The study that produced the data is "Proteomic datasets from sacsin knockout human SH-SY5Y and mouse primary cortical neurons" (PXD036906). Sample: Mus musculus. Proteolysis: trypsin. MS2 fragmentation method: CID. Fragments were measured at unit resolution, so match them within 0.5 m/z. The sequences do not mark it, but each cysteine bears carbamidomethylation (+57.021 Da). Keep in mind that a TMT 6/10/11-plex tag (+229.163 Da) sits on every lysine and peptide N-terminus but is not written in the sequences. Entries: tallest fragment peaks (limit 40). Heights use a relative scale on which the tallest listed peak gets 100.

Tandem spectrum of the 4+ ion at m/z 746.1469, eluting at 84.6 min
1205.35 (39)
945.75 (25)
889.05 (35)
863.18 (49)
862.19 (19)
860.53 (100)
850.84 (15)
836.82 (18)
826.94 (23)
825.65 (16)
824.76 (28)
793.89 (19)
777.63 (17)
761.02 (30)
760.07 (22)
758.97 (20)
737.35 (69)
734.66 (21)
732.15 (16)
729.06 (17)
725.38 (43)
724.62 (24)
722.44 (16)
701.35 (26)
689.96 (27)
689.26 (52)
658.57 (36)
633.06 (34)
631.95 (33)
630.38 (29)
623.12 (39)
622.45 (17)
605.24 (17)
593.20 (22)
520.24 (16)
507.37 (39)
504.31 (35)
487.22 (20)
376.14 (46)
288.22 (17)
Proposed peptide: HPDPTTLCLIAAEAGLTEEQTQK
Confidence: confident, 99%
Competing matches: none
Calculated monoisotopic mass: 2980.5581 Da; Precursor error: +0.1 ppm; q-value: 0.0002
What each peak is: [(376.14, "y1"), (487.22, "y2-NH3 or b7-H2O++"), (504.31, "y2"), (605.24, "y3"), (631.95, "y9++"), (633.06, "b9++"), (689.26, "b10++"), (725.38, "b11++"), (732.15, "y11++"), (793.89, "y13-H2O++"), (824.76, "b13++"), (860.53, "b14++"), (862.19, "y5"), (889.05, "b15++"), (945.75, "b16++"), (1205.35, "y8")]